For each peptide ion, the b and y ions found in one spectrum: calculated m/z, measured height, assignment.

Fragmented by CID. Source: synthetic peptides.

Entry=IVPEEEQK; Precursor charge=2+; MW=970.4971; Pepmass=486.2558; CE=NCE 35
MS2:
147.113=0.001 [y1] 213.160=0.183 [b2] 275.171=0.003 [y2] 310.213=0.001 [b3] 380.180=1.000 [y6²⁺] 404.214=0.002 [y3] 429.714=0.005 [y7²⁺] 439.255=0.001 [b4]
533.257=0.003 [y4] 568.298=0.002 [b5] 662.299=0.002 [y5] 697.340=0.003 [b6] 759.352=0.633 [y6] 825.399=0.002 [b7] 858.420=0.001 [y7]

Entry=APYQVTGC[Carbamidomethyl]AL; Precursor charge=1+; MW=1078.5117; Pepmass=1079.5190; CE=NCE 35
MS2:
332.160=0.016 [b3] 363.170=0.011 [y3] 420.191=0.023 [y4] 460.219=0.182 [b4] 521.239=0.073 [y5] 559.287=0.433 [b5] 620.307=0.144 [y6] 660.335=0.210 [b6]
717.357=0.163 [b7] 748.366=0.147 [y7] 877.387=0.687 [b8] 911.429=0.104 [y8] 948.424=1.000 [b9] 1008.482=0.081 [y9]

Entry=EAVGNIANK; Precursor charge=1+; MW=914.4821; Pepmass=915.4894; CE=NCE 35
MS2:
261.156=0.037 [y2] 300.155=0.030 [b3] 332.193=0.375 [y3] 357.177=0.026 [b4] 445.277=0.333 [y4] 471.220=0.162 [b5] 559.320=0.186 [y5] 584.304=0.361 [b6]
616.341=1.000 [y6] 655.341=0.293 [b7] 715.410=0.942 [y7] 769.384=0.260 [b8] 786.447=0.449 [y8]

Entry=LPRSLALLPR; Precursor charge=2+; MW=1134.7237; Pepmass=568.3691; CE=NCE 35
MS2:
175.119=0.139 [y1] 211.144=0.051 [b2] 272.172=0.215 [y2] 284.184=0.051 [b5²⁺] 285.192=0.030 [y5²⁺] 367.245=0.103 [b3] 376.245=0.041 [b7²⁺] 385.250=0.282 [y7²⁺]
385.256=0.282 [y3] 454.277=0.193 [b4] 463.301=0.590 [y8²⁺] 481.313=0.238 [b9²⁺] 498.340=0.250 [y4] 511.827=0.313 [y9²⁺] 569.377=0.016 [y5] 638.398=0.157 [b6]
682.461=0.244 [y6] 751.482=0.553 [b7] 769.493=0.651 [y7] 864.567=1.000 [b8] 925.594=0.031 [y8] 961.619=0.209 [b9] 1022.647=0.016 [y9]

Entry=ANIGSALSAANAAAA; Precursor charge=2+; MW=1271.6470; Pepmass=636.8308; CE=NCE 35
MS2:
186.087=0.006 [b2] 232.129=0.066 [y3] 299.171=0.010 [b3] 303.166=0.159 [y4] 356.193=0.073 [b4] 417.209=0.036 [y5] 443.225=0.031 [b5] 488.246=0.022 [y6]
514.262=0.049 [b6] 627.346=1.000 [b7] 646.315=0.011 [y8] 714.378=0.020 [b8] 759.400=0.014 [y9] 785.415=0.026 [b9] 830.437=0.030 [y10] 856.452=0.020 [b10]
917.469=0.011 [y11] 970.495=0.490 [b11] 974.490=0.024 [y12] 1041.532=0.389 [b12] 1087.574=0.023 [y13] 1112.569=0.183 [b13] 1183.607=0.004 [b14] 1201.617=0.006 [y14]

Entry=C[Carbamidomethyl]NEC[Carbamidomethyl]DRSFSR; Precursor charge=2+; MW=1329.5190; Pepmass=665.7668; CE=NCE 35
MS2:
262.151=0.100 [y2] 275.081=0.148 [b2] 326.680=0.574 [y5²⁺] 384.193=0.016 [y6²⁺] 404.123=0.260 [b3] 409.219=0.137 [y3] 418.145=0.022 [b6²⁺] 461.661=0.101 [b7²⁺]
464.209=0.714 [y7²⁺] 496.251=0.524 [y4] 528.730=0.327 [y8²⁺] 564.154=0.092 [b4] 652.353=1.000 [y5] 679.181=0.417 [b5] 767.379=0.063 [y6] 835.282=0.197 [b6]
922.314=0.046 [b7] 927.410=0.019 [y7] 1056.453=0.179 [y8] 1069.383=0.132 [b8] 1156.415=0.371 [b9]

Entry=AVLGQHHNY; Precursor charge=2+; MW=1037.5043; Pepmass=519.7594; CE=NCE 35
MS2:
171.113=0.069 [b2] 182.081=0.021 [y1] 284.197=0.040 [b3] 285.625=0.006 [y4²⁺] 296.124=0.056 [y2] 341.218=0.021 [b4] 349.654=0.008 [y5²⁺] 372.201=0.014 [b7²⁺]
378.165=0.056 [y6²⁺] 429.222=0.339 [b8²⁺] 433.183=0.060 [y3] 434.707=1.000 [y7²⁺] 469.277=0.030 [b5] 484.241=0.089 [y8²⁺] 570.242=0.086 [y4] 606.336=0.025 [b6]
698.300=0.030 [y5] 743.395=0.122 [b7] 755.322=0.309 [y6] 857.438=0.014 [b8] 868.406=0.248 [y7] 967.474=0.001 [y8]

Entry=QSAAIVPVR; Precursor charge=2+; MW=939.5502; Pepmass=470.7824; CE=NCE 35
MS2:
175.119=0.179 [y1] 216.098=0.087 [b2] 274.187=0.021 [y2] 287.135=0.061 [b3] 292.200=0.012 [y5²⁺] 327.719=0.024 [y6²⁺] 358.172=0.093 [b4] 363.237=0.027 [y7²⁺]
371.240=1.000 [y3] 406.753=0.020 [y8²⁺] 470.309=0.005 [y4] 471.256=0.013 [b5] 570.325=0.052 [b6] 583.393=0.365 [y5] 654.430=0.174 [y6] 667.377=0.005 [b7]
725.467=0.127 [y7] 766.446=0.020 [b8] 812.499=0.009 [y8]

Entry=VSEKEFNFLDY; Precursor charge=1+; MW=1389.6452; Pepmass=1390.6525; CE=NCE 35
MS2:
410.192=0.001 [y3] 444.245=0.021 [b4] 557.261=0.009 [y4] 573.288=0.112 [b5] 671.304=0.013 [y5] 720.356=0.166 [b6] 818.372=0.024 [y6] 834.399=0.139 [b7]
947.415=0.036 [y7] 981.468=0.272 [b8] 1075.510=0.141 [y8] 1094.552=0.411 [b9] 1204.552=0.072 [y9] 1209.579=1.000 [b10] 1291.584=0.033 [y10]

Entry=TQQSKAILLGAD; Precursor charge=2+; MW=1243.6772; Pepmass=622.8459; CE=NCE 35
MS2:
205.082=0.070 [y2] 230.114=0.152 [b2] 262.103=0.345 [y3] 358.172=0.076 [b3] 375.187=0.421 [y4] 379.214=0.014 [b7²⁺] 435.756=0.094 [b8²⁺] 444.263=0.020 [y9²⁺]
445.204=0.035 [b4] 488.271=0.522 [y5] 492.298=0.333 [b9²⁺] 508.293=0.029 [y10²⁺] 520.809=0.314 [b10²⁺] 556.327=0.938 [b11²⁺] 572.322=0.023 [y11²⁺] 573.299=0.099 [b5]
601.356=0.107 [y6] 644.336=0.079 [b6] 672.393=0.082 [y7] 757.420=0.611 [b7] 800.488=0.039 [y8] 870.504=0.740 [b8] 887.520=0.133 [y9] 983.588=1.000 [b9]
1015.578=0.304 [y10] 1040.610=0.091 [b10]

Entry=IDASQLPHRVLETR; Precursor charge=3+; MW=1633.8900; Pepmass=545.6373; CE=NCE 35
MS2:
175.119=0.004 [y1] 203.108=0.001 [y3²⁺] 229.118=0.105 [b2] 259.650=0.002 [y4²⁺] 276.167=0.076 [y2] 300.155=0.019 [b3] 309.184=0.001 [y5²⁺] 387.187=0.042 [b4]
387.235=0.042 [y6²⁺] 405.209=0.013 [y3] 431.725=0.001 [b8²⁺] 455.764=0.022 [y7²⁺] 509.775=0.016 [b9²⁺] 515.246=0.030 [b5] 518.293=0.027 [y4] 559.309=0.018 [b10²⁺]
560.833=0.101 [y9²⁺] 617.362=0.022 [y5] 624.862=0.166 [y10²⁺] 628.330=0.029 [b6] 668.378=0.269 [y11²⁺] 680.373=0.119 [b12²⁺] 703.897=1.000 [y12²⁺] 725.383=0.004 [b7]
730.896=0.003 [b13²⁺] 761.410=0.601 [y13²⁺] 773.463=0.001 [y6] 862.442=0.010 [b8] 1007.574=0.001 [y8] 1018.543=0.001 [b9] 1117.611=0.001 [b10] 1230.695=0.001 [b11]
1248.717=0.001 [y10]

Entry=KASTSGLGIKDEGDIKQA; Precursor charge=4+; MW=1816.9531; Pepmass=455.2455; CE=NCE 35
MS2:
144.089=0.001 [b3²⁺] 173.608=0.001 [y3²⁺] 194.613=0.001 [b4²⁺] 200.139=0.012 [b2] 218.114=0.014 [y2] 230.150=0.026 [y4²⁺] 238.129=0.003 [b5²⁺] 266.640=0.007 [b6²⁺]
287.171=0.004 [b3] 287.663=0.023 [y5²⁺] 315.191=0.008 [b10³⁺] 316.174=0.015 [y6²⁺] 323.182=0.138 [b7²⁺] 335.173=0.008 [y9³⁺] 346.208=0.100 [y3] 351.693=0.038 [b8²⁺]
353.533=0.009 [b11³⁺] 372.868=0.018 [y10³⁺] 380.695=0.014 [y7²⁺] 388.219=0.024 [b4] 391.875=0.176 [y11³⁺] 396.547=0.023 [b12³⁺] 408.235=0.036 [b9²⁺] 415.554=0.075 [b13³⁺]
429.570=0.110 [y12³⁺] 438.209=0.037 [y8²⁺] 448.577=0.010 [y13³⁺] 459.293=0.024 [y4] 472.282=0.009 [b10²⁺] 475.251=0.030 [b5] 477.588=0.013 [y14³⁺] 491.591=0.037 [b15³⁺]
502.256=0.046 [y9²⁺] 511.270=0.009 [y15³⁺] 529.796=0.014 [b11²⁺] 532.273=0.267 [b6] 534.290=0.036 [b16³⁺] 540.281=0.014 [y16³⁺] 558.798=0.080 [y10²⁺] 574.320=0.045 [y5]
576.976=0.168 [b17³⁺] 587.309=1.000 [y11²⁺] 594.317=0.057 [b12²⁺] 622.828=0.059 [b13²⁺] 631.341=0.011 [y6] 643.851=0.036 [y12²⁺] 645.357=0.097 [b7] 672.362=0.024 [y13²⁺]
680.341=0.124 [b14²⁺] 702.378=0.023 [b8] 736.883=0.009 [b15²⁺] 760.384=0.001 [y7] 766.402=0.001 [y15²⁺] 800.931=0.109 [b16²⁺] 809.918=0.002 [y16²⁺] 815.462=0.005 [b9]
864.960=0.001 [b17²⁺] 875.411=0.002 [y8] 1116.589=0.001 [y10]

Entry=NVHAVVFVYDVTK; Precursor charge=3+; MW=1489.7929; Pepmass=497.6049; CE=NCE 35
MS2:
147.113=0.004 [y1] 174.118=0.001 [y3²⁺] 176.092=0.001 [b3²⁺] 211.611=0.008 [b4²⁺] 214.119=0.005 [b2] 248.160=0.020 [y2] 261.145=0.011 [b5²⁺] 310.679=0.095 [b6²⁺]
313.163=0.122 [y5²⁺] 347.229=0.027 [y3] 351.178=0.008 [b3] 362.697=0.368 [y6²⁺] 384.214=0.368 [b7²⁺] 422.215=0.019 [b4] 436.232=0.760 [y7²⁺] 462.256=0.130 [y4]
485.766=0.121 [y8²⁺] 515.279=0.048 [b9²⁺] 521.283=0.133 [b5] 535.300=0.003 [y9²⁺] 570.819=0.002 [y10²⁺] 572.793=0.034 [b10²⁺] 620.352=0.448 [b6] 622.327=0.069 [b11²⁺]
625.319=1.000 [y5] 639.348=0.034 [y11²⁺] 672.851=0.082 [b12²⁺] 688.882=0.011 [y12²⁺] 724.388=0.386 [y6] 767.420=0.403 [b7] 866.488=0.081 [b8] 871.456=0.158 [y7]
970.524=0.006 [y8] 1029.552=0.001 [b9] 1069.593=0.001 [y9] 1144.579=0.002 [b10] 1243.647=0.001 [b11]

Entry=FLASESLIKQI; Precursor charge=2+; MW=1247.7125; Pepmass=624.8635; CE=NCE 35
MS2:
260.160=0.231 [y2] 261.160=0.145 [b2] 307.715=0.001 [y5²⁺] 332.197=0.048 [b3] 351.231=0.002 [y6²⁺] 388.255=0.481 [y3] 419.229=0.017 [b4] 459.269=0.019 [y8²⁺]
495.287=0.050 [b9²⁺] 501.340=0.144 [y4] 548.271=0.044 [b5] 559.316=1.000 [b10²⁺] 614.424=0.041 [y5] 635.304=0.016 [b6] 701.456=0.105 [y6] 748.388=0.128 [b7]
830.498=0.041 [y7] 861.472=0.484 [b8] 917.530=0.111 [y8] 988.567=0.230 [y9] 989.567=0.580 [b9] 1101.651=0.004 [y10] 1117.625=0.164 [b10]